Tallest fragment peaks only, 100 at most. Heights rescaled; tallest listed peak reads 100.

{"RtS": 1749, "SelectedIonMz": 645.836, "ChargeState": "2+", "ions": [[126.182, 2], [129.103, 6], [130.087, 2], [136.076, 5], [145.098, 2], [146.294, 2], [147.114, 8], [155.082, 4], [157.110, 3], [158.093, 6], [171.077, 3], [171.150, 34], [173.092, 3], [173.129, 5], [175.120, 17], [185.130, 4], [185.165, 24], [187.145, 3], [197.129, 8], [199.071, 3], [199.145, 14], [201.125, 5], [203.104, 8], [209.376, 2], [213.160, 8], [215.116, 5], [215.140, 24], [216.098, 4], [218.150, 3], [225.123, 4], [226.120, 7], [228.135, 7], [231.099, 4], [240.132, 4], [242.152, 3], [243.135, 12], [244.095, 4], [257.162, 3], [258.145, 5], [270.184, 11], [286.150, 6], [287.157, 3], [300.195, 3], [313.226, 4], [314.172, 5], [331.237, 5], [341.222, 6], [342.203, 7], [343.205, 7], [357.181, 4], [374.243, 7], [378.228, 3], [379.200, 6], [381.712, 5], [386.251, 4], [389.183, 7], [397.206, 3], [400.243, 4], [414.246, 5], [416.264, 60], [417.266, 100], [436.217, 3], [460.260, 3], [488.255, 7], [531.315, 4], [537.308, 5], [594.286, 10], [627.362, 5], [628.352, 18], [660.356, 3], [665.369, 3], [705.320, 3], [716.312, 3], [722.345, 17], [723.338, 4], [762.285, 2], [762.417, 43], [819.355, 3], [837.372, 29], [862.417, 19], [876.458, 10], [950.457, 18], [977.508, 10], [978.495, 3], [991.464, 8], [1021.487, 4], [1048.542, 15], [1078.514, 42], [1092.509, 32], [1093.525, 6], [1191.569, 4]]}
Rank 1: LVGAIDQGTSSSR
Confidence in the match: firm
Theoretical neutral mass: 1289.6575 Da
Intensity explained: 26%
Cleavages seen: 8 of 12
Observed mass: 1289.657 Da
Cleavage: one end was not made by the enzyme
Order not fixed by the main ion series: L1-V2, G8-T9
Annotation: 157.11 y1-H2O, 158.09 y1-NH3, 175.12 y1, 185.17 a2, 213.16 b2, 228.14 int. VGA, 242.15 int. GAI, 270.18 b3, 313.23 a4, 341.22 b4, 357.18 int. IDQ, 436.22 y4, 594.29 y6, 705.32 y7-NH3, 722.35 y7, 819.36 y8-H2O, 837.37 y8, 950.46 y9, 1021.49 y10, 1078.51 y11

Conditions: Cleavage enzyme: trypsin. Analysis was carried out on Orbitrap Fusion Lumos.